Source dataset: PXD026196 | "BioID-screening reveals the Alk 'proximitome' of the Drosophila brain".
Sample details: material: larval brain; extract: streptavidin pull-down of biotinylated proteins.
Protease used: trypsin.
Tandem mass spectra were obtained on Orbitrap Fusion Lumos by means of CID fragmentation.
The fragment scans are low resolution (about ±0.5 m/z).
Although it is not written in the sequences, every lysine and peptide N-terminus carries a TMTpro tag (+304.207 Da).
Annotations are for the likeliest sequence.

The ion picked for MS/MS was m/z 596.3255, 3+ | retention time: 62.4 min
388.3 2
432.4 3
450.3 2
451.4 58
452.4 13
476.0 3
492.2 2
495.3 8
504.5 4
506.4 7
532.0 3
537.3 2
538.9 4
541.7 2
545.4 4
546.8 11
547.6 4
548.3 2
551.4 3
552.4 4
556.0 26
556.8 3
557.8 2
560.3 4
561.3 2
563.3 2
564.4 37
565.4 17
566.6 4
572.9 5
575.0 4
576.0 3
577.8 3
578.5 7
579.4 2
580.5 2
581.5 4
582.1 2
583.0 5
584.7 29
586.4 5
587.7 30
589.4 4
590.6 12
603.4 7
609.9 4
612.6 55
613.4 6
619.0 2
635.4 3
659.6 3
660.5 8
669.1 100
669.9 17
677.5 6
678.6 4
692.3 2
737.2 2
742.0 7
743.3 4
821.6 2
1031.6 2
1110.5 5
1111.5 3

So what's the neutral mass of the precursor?
1785.955 Da, calculated as (m/z − 1.00728) × 3.

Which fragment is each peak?
451.4	y1
452.4	y1 13C
546.8	b10-H2O 2+
556.0	b10 2+
564.4	y2
565.4	y2 13C
590.6	parent-H2O 3+
612.6	b11 2+
635.4	b3
669.1	b12 2+
677.5	y3
692.3	b4
1110.5	b10
1111.5	b10 13C

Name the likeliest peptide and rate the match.
NESGGGGSGCILK (confident)

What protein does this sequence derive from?
Salivary glue protein Sgs-4 (Sgs4, Q00725), residues 223 to 235.

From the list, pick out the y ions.
y1, y2 and y3.